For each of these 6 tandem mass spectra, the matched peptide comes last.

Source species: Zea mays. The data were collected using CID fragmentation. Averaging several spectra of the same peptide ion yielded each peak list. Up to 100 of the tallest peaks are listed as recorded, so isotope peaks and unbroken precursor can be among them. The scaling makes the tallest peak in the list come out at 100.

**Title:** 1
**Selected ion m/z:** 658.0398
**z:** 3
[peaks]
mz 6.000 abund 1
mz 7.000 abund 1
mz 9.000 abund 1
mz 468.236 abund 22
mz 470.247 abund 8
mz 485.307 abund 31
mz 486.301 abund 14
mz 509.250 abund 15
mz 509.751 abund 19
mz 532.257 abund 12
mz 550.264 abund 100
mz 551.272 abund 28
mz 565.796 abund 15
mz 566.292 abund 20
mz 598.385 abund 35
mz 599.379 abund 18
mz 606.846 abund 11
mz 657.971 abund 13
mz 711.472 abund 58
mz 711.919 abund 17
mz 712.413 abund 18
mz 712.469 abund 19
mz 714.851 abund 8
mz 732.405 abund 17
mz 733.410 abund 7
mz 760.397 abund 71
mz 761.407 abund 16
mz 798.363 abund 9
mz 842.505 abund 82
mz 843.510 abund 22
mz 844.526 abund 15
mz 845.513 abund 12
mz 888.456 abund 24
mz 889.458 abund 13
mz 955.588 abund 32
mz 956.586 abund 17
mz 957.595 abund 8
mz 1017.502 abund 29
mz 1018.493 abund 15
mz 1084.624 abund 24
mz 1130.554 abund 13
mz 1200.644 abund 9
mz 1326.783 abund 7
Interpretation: HAGNGLPIQEIMILPIGAK
Confidence: high
Peaks accounted for: [(485.31, "y5"), (598.39, "y6"), (711.47, "y7"), (842.51, "y8"), (955.59, "y9"), (1084.62, "y10"), (606.85, "y11(2+)"), (711.92, "y13(2+)"), (550.26, "b6"), (760.40, "b8"), (888.46, "b9"), (1017.50, "b10"), (509.25, "b10(2+)"), (1130.55, "b11"), (565.80, "b11(2+)"), (532.26, "b6-18"), (732.41, "a8"), (468.24, "internal PIQE"), (509.75, "b10(2+) M+1"), (551.27, "b6 M+1"), (566.29, "b11(2+) M+1"), (599.38, "y6 M+1"), (712.41, "y13(2+) M+1"), (712.47, "y7 M+1"), (733.41, "a8 M+1"), (761.41, "b8 M+1"), (843.51, "y8 M+1"), (844.53, "y8 M+2"), (889.46, "b9 M+1"), (956.59, "y9 M+1"), (957.60, "y9 M+2"), (1018.49, "b10 M+1")]

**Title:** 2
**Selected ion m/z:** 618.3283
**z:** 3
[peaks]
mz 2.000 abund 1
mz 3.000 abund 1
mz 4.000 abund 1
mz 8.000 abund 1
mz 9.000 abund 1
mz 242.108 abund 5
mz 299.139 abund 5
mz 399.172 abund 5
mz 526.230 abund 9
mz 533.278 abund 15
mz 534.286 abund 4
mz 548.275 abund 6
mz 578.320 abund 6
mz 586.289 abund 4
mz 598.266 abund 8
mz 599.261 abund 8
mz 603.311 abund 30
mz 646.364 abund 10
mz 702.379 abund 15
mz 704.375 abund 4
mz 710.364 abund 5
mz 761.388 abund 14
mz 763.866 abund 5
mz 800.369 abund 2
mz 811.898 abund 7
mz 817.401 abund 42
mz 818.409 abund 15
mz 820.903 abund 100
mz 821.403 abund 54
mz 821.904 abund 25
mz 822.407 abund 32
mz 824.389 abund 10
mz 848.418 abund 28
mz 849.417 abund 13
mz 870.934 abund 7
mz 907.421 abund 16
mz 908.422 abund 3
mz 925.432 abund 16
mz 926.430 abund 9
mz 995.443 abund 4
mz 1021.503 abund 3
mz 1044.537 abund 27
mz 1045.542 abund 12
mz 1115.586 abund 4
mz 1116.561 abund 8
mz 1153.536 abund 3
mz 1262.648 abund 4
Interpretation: IVPSGHFAPVSDLTWAR
Confidence: very high
Peaks accounted for: [(533.28, "y4"), (646.36, "y5"), (761.39, "y6"), (848.42, "y7"), (1044.54, "y9"), (1115.59, "y10"), (1262.65, "y11"), (820.90, "y15(2+)"), (763.87, "y14-17(2+)"), (811.90, "y15-18(2+)"), (242.11, "internal PSG"), (526.23, "internal PSGHF"), (534.29, "y4 M+1"), (821.40, "y15(2+) M+1"), (821.90, "y15(2+) M+2"), (822.41, "y15(2+) M+3"), (849.42, "y7 M+1"), (1045.54, "y9 M+1")]

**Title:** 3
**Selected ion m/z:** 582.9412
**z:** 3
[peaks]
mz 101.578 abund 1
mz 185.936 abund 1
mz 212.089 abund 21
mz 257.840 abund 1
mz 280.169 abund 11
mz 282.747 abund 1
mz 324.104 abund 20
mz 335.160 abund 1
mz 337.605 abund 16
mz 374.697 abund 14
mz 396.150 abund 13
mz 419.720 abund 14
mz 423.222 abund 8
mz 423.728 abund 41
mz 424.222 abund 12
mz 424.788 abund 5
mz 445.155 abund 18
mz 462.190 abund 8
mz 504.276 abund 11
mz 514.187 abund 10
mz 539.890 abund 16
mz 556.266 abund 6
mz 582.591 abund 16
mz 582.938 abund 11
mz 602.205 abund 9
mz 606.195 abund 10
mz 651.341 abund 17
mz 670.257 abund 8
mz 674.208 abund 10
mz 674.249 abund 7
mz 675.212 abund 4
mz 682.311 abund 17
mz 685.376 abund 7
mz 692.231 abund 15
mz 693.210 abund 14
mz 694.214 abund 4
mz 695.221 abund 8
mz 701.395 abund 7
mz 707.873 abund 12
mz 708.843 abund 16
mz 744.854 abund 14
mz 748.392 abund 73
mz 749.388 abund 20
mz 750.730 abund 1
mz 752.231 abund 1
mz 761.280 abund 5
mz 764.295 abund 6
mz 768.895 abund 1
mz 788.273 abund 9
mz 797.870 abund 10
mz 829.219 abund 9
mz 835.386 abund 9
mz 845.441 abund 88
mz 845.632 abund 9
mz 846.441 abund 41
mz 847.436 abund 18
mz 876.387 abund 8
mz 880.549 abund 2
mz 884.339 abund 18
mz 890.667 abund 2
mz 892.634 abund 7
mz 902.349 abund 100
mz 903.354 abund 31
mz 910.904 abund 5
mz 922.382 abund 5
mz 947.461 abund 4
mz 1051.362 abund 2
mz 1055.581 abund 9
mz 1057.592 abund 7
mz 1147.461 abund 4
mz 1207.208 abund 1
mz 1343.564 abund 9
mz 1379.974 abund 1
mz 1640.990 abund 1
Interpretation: HFC[+57.0215]C[+57.0215]SPLPPFLSER
Confidence: high
Peaks accounted for: [(504.28, "y4"), (651.34, "y5"), (748.39, "y6"), (374.70, "y6(2+)"), (845.44, "y7"), (423.22, "y7(2+)"), (1055.58, "y9"), (445.16, "b3"), (692.23, "b5"), (902.35, "b7"), (674.21, "b5-18"), (337.61, "b5-18(2+)"), (884.34, "b7-18"), (582.94, "precursor(3+)"), (675.21, "b5-18 M+1"), (749.39, "y6 M+1"), (846.44, "y7 M+1"), (847.44, "y7 M+2"), (903.35, "b7 M+1")]

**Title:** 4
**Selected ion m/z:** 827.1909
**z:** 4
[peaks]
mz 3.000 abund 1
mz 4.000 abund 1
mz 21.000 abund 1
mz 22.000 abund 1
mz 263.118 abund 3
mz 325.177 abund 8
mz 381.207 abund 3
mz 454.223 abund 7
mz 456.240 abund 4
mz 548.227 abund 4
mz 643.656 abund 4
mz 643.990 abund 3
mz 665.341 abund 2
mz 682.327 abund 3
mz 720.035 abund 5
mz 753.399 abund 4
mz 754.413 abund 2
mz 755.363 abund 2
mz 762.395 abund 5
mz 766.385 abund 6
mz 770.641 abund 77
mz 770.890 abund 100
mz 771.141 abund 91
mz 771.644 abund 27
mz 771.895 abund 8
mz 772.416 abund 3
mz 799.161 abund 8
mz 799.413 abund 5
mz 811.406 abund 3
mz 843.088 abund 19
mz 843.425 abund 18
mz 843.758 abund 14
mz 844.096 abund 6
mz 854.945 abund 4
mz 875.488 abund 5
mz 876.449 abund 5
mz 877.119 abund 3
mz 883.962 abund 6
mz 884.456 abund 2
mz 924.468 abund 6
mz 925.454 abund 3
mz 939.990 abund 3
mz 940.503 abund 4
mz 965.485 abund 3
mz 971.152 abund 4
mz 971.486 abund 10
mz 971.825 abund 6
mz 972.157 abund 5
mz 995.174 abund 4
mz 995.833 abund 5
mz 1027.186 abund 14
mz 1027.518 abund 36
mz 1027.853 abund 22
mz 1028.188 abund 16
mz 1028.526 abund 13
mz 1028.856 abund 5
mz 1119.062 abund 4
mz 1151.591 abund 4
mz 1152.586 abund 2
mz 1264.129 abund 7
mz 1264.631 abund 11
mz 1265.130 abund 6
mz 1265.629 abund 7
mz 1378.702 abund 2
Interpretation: ILPAGVEVPSSFETIGHVAHLNISDDLLAYK
Confidence: high
Peaks accounted for: [(381.21, "y3"), (924.47, "y8"), (1151.59, "y10"), (854.95, "y15(2+)"), (939.99, "y17(2+)"), (1264.13, "y23(2+)"), (843.09, "y23(3+)"), (971.15, "y27(3+)"), (1027.19, "y29(3+)"), (770.64, "y29(4+)"), (454.22, "y8-17(2+)"), (770.89, "y29(4+) M+1"), (771.14, "y29(4+) M+2"), (843.43, "y23(3+) M+1"), (843.76, "y23(3+) M+2"), (844.10, "y23(3+) M+3"), (940.50, "y17(2+) M+1"), (971.49, "y27(3+) M+1"), (971.83, "y27(3+) M+2"), (972.16, "y27(3+) M+3"), (1027.52, "y29(3+) M+1"), (1027.85, "y29(3+) M+2"), (1028.19, "y29(3+) M+3"), (1152.59, "y10 M+1"), (1264.63, "y23(2+) M+1"), (1265.13, "y23(2+) M+2"), (1265.63, "y23(2+) M+3")]

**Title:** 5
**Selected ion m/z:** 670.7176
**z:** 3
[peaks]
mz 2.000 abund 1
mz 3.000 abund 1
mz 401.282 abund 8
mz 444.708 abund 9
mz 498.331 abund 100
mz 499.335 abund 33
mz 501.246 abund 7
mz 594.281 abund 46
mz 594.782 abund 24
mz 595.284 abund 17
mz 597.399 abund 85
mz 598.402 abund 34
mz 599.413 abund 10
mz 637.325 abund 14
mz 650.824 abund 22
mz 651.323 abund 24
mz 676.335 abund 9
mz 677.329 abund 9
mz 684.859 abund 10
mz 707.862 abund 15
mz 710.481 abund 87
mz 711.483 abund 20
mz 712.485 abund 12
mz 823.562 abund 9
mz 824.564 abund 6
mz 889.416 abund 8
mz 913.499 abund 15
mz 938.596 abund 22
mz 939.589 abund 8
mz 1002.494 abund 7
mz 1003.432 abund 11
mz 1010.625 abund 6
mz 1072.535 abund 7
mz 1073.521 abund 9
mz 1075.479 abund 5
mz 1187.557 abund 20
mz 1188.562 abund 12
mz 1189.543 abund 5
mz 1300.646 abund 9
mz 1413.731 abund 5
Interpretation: LAGDRYPDLADLLVPLLR
Confidence: very high
Peaks accounted for: [(401.28, "y3"), (498.33, "y4"), (597.40, "y5"), (710.48, "y6"), (823.56, "y7"), (938.60, "y8"), (913.50, "y16(2+)"), (676.34, "b6"), (444.71, "b8(2+)"), (501.25, "b9(2+)"), (1072.54, "b10"), (1187.56, "b11"), (594.28, "b11(2+)"), (1300.65, "b12"), (650.82, "b12(2+)"), (1413.73, "b13"), (499.34, "y4 M+1"), (594.78, "b11(2+) M+1"), (595.28, "b11(2+) M+2"), (598.40, "y5 M+1"), (599.41, "y5 M+2"), (651.32, "b12(2+) M+1"), (711.48, "y6 M+1"), (712.49, "y6 M+2"), (824.56, "y7 M+1"), (939.59, "y8 M+1"), (1188.56, "b11 M+1")]

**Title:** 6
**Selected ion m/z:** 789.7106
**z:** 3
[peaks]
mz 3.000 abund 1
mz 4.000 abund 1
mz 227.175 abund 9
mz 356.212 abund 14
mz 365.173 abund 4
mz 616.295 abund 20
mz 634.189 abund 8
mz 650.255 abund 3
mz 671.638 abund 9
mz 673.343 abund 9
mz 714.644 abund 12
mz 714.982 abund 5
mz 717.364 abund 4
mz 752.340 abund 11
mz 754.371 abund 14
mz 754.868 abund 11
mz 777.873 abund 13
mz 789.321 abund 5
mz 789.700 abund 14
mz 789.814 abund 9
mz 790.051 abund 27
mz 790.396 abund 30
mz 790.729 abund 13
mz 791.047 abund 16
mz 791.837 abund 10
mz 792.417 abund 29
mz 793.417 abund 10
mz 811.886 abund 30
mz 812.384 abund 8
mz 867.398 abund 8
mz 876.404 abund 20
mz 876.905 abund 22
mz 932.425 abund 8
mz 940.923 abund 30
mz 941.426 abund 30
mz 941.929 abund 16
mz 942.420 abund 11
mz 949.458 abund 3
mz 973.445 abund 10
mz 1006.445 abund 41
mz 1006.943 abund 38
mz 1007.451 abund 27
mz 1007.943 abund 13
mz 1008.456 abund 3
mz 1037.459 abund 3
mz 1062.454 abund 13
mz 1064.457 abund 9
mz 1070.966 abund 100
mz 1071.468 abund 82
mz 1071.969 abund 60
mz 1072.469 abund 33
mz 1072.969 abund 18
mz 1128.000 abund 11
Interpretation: IIEMEEDYINTSHPSFIGGSK
Confidence: high
Peaks accounted for: [(792.42, "y8"), (754.37, "y14(2+)"), (811.89, "y15(2+)"), (876.40, "y16(2+)"), (940.92, "y17(2+)"), (1006.45, "y18(2+)"), (1070.97, "y19(2+)"), (227.18, "b2"), (356.21, "b3"), (616.30, "b5"), (867.40, "y16-18(2+)"), (1062.45, "y19-17(2+)"), (789.70, "precursor(3+)"), (754.87, "y14(2+) M+1"), (793.42, "y8 M+1"), (812.38, "y15(2+) M+1"), (876.91, "y16(2+) M+1"), (941.43, "y17(2+) M+1"), (941.93, "y17(2+) M+2"), (942.42, "y17(2+) M+3"), (1006.94, "y18(2+) M+1"), (1007.45, "y18(2+) M+2"), (1007.94, "y18(2+) M+3"), (1071.47, "y19(2+) M+1"), (1071.97, "y19(2+) M+2"), (1072.47, "y19(2+) M+3")]